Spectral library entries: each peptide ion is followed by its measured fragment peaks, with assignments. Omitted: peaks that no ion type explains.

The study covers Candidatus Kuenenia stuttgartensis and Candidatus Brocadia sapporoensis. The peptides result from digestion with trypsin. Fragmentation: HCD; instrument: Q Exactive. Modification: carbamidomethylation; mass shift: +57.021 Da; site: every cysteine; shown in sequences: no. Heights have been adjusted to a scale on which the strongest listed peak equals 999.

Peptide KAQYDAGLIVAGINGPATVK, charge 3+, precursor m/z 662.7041
129.102 151 y(1)-H2O
130.086 80 y(1)-NH3
136.076 63 immonium Y
143.118 246 internal GL-CO
147.113 148 y(1)
171.112 151 internal GL
185.164 73 internal IV-CO
200.103 53 internal AQ
213.159 54 internal IV
226.118 67 internal GPA
228.134 134 internal IN
242.149 58 internal AGL
246.181 112 y(2)
252.134 96 internal PAT-H2O
270.144 53 internal PAT
328.197 59 b(3)
347.228 132 y(3)
357.176 76 internal DAGL
515.318 227 y(5)
572.339 403 y(6)
606.287 82 b(5)
669.355 119 y(7)-NH3
686.382 561 y(7)
734.345 358 b(7)
799.465 121 y(8)
819.434 119 a(8)
829.418 68 b(8)-H2O
847.429 999 b(8)
856.487 581 y(9)
927.524 370 y(10)
932.518 71 a(9)
960.513 665 b(9)
1026.592 153 y(11)
1059.581 60 b(10)
1187.639 54 b(12)
Assignment confidence: near certain